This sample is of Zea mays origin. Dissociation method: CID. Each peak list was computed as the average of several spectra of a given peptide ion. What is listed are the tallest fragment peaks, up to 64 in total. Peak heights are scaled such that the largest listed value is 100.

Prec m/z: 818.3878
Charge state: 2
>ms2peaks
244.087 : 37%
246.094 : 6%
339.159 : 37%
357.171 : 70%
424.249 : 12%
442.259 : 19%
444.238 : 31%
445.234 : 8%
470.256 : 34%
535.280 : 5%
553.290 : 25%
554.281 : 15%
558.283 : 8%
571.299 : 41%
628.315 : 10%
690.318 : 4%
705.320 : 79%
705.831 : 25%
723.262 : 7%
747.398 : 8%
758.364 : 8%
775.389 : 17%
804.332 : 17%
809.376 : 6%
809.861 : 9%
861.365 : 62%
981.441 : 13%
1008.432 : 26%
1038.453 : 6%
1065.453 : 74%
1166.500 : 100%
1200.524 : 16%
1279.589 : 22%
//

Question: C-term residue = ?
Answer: Lysine, written K.

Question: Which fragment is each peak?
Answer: y11 = 1166.500; y10 = 1065.453; b3 = 357.171; y8 = 861.365; b5 = 571.299; b2 = 244.087; b3-18 = 339.159; b4 = 470.256; y4 = 444.238; y9 = 1008.432; b5-18 = 553.290; y12 = 1279.589; a4 = 442.259; y7 = 804.332; b7 = 775.389; b5-17 = 554.281; b6 = 628.315; precursor-17^2+ = 809.861; a7 = 747.398; y5 = 558.283; b7-17 = 758.364; y4 isotope = 445.234; precursor-18^2+ = 809.376

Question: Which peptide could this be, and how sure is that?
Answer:
* ENLITGFGDMNPAEK, very high

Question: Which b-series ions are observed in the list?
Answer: b2, b3, b4, b5, b6 and b7.